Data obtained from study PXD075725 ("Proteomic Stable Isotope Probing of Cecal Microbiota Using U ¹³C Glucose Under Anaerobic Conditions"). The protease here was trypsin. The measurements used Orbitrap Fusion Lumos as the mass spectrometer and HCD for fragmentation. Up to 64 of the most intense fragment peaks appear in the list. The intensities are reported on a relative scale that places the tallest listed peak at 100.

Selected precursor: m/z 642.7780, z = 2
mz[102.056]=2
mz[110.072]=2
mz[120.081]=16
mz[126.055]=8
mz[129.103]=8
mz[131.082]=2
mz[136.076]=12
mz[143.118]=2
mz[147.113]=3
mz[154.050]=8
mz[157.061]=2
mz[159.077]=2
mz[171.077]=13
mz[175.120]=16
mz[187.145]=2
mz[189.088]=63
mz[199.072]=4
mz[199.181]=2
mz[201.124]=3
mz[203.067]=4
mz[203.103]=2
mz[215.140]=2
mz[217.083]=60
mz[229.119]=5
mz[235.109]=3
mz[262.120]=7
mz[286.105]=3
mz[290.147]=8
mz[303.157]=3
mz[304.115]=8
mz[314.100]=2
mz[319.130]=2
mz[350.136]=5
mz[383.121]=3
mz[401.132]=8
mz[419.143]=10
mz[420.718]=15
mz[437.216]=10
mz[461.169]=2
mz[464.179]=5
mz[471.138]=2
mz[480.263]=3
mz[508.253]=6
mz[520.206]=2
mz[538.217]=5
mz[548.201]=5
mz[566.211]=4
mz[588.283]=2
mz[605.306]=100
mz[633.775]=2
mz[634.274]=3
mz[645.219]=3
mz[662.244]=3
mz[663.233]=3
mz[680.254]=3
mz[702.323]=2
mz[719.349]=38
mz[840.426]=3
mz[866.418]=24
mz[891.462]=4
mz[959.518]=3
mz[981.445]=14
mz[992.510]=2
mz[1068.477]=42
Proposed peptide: SESDFNPAFDR, 99%
Formula: C55H77N15O21; Theoretical neutral mass: 1283.5418 Da; Mass error: -0.3 ppm; Cleavages seen: 9 of 10; Measured neutral mass: 1283.541 Da; Residues whose order the peaks leave open: S1-E2
Fragment assignments: 102.056 -> immonium E | 120.081 -> immonium F | 175.120 -> y1 | 189.088 -> a2 | 199.072 -> b2-18 | 203.067 -> internal SD | 217.083 -> b2 | 262.120 -> internal FN | 286.105 -> b3-18 | 290.147 -> y2 | 303.157 -> y5^2 | 304.115 -> b3 | 350.136 -> internal SDF | 401.132 -> b4-18 | 419.143 -> b4 | 437.216 -> y3 | 464.179 -> internal SDFN | 508.253 -> y4 | 538.217 -> a5 | 548.201 -> b5-18 | 566.211 -> b5 | 588.283 -> y5-17 | 605.306 -> y5 | 633.775 -> precursor-18^2 | 634.274 -> precursor-17^2 | 662.244 -> b6-18 | 663.233 -> b6-17 | 680.254 -> b6 | 702.323 -> y6-17 | 719.349 -> y6 | 866.418 -> y7 | 981.445 -> y8 | 1068.477 -> y9